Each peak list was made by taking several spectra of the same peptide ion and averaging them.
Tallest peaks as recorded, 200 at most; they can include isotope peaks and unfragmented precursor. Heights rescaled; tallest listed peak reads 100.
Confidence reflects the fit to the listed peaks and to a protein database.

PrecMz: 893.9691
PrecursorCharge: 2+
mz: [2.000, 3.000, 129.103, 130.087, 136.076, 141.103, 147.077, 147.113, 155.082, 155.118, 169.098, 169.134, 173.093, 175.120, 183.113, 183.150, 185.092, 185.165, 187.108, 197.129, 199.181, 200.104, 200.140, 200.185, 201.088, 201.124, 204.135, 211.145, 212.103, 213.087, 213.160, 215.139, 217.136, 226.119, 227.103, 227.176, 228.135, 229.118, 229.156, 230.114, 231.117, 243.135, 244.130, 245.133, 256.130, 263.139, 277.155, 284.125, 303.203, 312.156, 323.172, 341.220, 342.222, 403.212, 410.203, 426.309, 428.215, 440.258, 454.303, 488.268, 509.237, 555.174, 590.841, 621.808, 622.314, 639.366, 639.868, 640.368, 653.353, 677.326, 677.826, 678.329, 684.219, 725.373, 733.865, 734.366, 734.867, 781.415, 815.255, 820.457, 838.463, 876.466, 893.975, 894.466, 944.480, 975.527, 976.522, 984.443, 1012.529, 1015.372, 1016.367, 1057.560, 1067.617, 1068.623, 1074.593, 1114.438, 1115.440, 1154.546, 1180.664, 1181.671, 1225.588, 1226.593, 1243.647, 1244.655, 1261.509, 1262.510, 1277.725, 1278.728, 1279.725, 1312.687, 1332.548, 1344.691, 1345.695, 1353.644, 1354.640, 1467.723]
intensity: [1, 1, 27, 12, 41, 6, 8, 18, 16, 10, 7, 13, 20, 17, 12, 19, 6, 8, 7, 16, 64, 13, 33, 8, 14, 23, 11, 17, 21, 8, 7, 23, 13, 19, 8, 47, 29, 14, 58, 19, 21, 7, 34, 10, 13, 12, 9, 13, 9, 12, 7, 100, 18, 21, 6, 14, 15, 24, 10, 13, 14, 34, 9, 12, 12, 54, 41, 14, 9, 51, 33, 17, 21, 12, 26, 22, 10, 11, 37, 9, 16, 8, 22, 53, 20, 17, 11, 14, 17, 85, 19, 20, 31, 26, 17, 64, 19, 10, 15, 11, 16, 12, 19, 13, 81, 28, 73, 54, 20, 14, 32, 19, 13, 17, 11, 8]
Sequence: LTDITWLYQHLPMR
Estimated probability: 90%
Next best: none
Calculated mass: 1785.9236 Da
Residues the ladder does not order: L1-T2, D3-I4, H10-L11, P12-M13
Identified fragments:
m/z 175.12: y1
m/z 403.21: y3
m/z 653.35: y5
m/z 781.42: y6
m/z 944.48: y7
m/z 1057.56: y8
m/z 1243.65: y9
m/z 1344.69: y10
m/z 215.14: b2
m/z 197.13: b2-H2O
m/z 312.16: b3-H2O
m/z 893.98: parent²⁺
m/z 136.08: immonium Y
m/z 1244.66: y9 iso1
m/z 1345.70: y10 iso1

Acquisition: organism=Escherichia coli. The method of fragmentation was HCD.